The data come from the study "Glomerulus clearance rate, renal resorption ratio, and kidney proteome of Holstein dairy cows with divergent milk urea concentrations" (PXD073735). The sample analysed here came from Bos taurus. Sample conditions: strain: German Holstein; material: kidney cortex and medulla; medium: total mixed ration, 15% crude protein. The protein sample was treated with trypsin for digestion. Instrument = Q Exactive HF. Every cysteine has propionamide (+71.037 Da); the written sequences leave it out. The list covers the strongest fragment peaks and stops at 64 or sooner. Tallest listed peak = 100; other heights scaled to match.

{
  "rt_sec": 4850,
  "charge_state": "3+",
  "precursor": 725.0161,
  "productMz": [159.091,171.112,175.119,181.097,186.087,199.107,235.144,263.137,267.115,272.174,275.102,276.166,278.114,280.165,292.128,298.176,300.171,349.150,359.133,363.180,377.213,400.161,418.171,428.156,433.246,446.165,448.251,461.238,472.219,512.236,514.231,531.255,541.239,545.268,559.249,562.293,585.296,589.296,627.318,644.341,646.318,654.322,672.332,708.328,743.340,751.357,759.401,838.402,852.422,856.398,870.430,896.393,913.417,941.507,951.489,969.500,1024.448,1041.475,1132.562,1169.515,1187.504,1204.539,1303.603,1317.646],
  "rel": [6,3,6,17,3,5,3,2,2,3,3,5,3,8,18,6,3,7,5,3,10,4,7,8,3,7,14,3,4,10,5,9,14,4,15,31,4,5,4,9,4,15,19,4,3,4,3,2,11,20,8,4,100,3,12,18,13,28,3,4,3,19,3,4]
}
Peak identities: 175.119 (y1), 276.166 (y2), 377.213 (y3), 448.251 (y4), 562.293 (y5), 363.180 (y6++), 856.398 (y7), 913.417 (y8), 1041.475 (y9), 1204.539 (y10), 1303.603 (y11), 751.357 (y13++), 446.165 (b4), 559.249 (b5), 672.332 (b6), 870.430 (b8), 969.500 (b9), 1132.562 (b10), 1317.646 (b12), 545.268 (y5-NH3), 708.328 (y6-NH3), 896.393 (y8-NH3), 1024.448 (y9-NH3), 512.236 (y9-H2O++), 1187.504 (y10-NH3), 428.156 (b4-H2O), 541.239 (b5-H2O), 654.322 (b6-H2O), 852.422 (b8-H2O), 951.489 (b9-H2O), 418.171 (a4), 531.255 (a5), 644.341 (a6), 941.507 (a9), 171.112 (internal PT-CO), 181.097 (internal PT-H2O), 186.087 (internal QG), 199.107 (internal PT), 235.144 (internal VY-CO), 263.137 (internal VY), 272.174 (internal WI-CO), 278.114 (internal YN), 280.165 (internal PTV-H2O), 292.128 (internal YQ), 298.176 (internal PTV), 300.171 (internal WI), 349.150 (internal YQG), 359.133 (internal N(+0.98)GW), 461.238 (internal PTVY), 472.219 (internal N(+0.98)GWI), 589.296 (internal PTVYQ), 646.318 (internal PTVYQG), 159.091 (W immonium)
Candidate: SN(+0.98)GWILPTVYQGMYNATTR [very likely]
Theoretical neutral mass: 2172.0310 Da
Precursor error: -2.1 ppm
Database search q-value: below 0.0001
Measured neutral mass: 2172.026 Da
Order not shown by the fragments: S1-W4, P7-T8